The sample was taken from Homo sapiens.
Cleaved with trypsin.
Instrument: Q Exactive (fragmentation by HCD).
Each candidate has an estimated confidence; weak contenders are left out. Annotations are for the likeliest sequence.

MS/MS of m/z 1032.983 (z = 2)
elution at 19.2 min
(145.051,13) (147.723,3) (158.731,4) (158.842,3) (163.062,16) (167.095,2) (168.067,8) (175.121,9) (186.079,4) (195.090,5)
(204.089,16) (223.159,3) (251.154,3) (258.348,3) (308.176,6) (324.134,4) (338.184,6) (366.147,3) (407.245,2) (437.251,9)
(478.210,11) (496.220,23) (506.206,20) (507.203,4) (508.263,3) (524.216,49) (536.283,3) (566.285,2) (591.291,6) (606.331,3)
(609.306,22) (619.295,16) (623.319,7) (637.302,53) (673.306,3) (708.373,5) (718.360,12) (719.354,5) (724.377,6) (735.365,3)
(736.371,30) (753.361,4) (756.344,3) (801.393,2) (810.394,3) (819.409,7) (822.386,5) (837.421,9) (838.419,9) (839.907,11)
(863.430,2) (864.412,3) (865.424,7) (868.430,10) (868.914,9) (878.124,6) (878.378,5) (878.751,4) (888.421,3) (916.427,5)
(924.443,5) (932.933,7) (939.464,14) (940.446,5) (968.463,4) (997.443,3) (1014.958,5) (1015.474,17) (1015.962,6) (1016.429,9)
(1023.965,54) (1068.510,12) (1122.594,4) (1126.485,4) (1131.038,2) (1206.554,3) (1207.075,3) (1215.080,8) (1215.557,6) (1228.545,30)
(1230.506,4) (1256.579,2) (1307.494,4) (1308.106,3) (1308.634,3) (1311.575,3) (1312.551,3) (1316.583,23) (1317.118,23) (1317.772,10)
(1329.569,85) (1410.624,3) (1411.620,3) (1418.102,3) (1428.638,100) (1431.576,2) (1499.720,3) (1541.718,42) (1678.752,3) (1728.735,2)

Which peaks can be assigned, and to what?
175.121 is y1; 338.184 is y2; 437.251 is y3; 566.285 is y4; 623.319 is y5; 724.377 is y6; 838.419 is y7; 939.464 is y8; 1068.510 is y9; 1228.545 is y10; 1329.569 is y11; 1428.638 is y12; 1541.718 is y13; 1678.752 is y14; 839.907 is y14^2+; 868.430 is y15^2+; 932.933 is y16^2+; 968.463 is y17^2+; 524.216 is b5; 637.302 is b6; 736.371 is b7; 837.421 is b8; 997.443 is b9; 1126.485 is b10; 1311.575 is y11-H2O; 1312.551 is y11-NH3; 1410.624 is y12-H2O; 1411.620 is y12-NH3; 506.206 is b5-H2O; 619.295 is b6-H2O; 718.360 is b7-H2O; 819.409 is b8-H2O; 496.220 is a5; 609.306 is a6; 708.373 is a7; 1023.965 is precursor-H2O^2+; 167.095 is int GH-CO; 195.090 is int GH; 223.159 is int HI-CO; 251.154 is int HI; 308.176 is int GHI; 324.134 is int EGH; 407.245 is int GHIV

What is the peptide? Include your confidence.
  EAEGHIVTC[Carbamidomethyl]ETNTGEVYR 99%

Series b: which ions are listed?
b5, b6, b7, b8, b9 and b10.

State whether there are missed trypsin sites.
No site was missed.